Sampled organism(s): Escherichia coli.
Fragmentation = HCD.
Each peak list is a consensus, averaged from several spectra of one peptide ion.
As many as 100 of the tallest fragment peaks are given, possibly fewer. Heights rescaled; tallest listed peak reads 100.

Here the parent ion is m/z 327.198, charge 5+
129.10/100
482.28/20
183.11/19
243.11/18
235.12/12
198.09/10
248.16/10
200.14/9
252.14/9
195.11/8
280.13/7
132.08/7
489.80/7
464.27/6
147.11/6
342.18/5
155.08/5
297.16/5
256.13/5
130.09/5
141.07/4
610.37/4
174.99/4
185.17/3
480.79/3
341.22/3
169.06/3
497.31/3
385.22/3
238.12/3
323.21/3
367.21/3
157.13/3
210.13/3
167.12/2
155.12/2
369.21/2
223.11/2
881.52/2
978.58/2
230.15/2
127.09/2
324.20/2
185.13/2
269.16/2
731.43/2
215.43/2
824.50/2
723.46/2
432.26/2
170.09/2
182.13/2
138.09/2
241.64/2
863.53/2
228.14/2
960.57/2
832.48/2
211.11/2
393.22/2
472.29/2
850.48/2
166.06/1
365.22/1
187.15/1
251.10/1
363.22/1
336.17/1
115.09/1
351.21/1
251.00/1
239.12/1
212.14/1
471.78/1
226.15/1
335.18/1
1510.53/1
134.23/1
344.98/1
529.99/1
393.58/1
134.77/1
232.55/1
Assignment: (+57.02)-GQVLAKPGTIKPHTK
Probability correct: 99%
Modifications: carbamidomethylation on the N-terminus
Elemental formula: C73H126N22O20
Theoretical neutral mass: 1630.9519 Da
Explained intensity: 57%
Cleavages seen: 11 of 14
Marked peaks: y1 147.11; y2 248.16; y3 385.22; y4 482.28; y4++ 241.64; y5 610.37; y6 723.46; y7 824.50; y8 881.52; y9 978.58; y9++ 489.80; b2 243.11; b3 342.18; y1-H2O 129.10; y1-NH3 130.09; y2-H2O 230.15; y3-H2O 367.21; y4-H2O 464.27; y8-H2O 863.53; y8-H2O++ 432.26; y9-H2O 960.57; y9-H2O++ 480.79; internal PGT-H2O 238.12; internal PGT 256.13; internal PHT 336.17; internal QVL 341.22; internal KPH 363.22; internal PGTI 369.21; internal PGTIK 497.31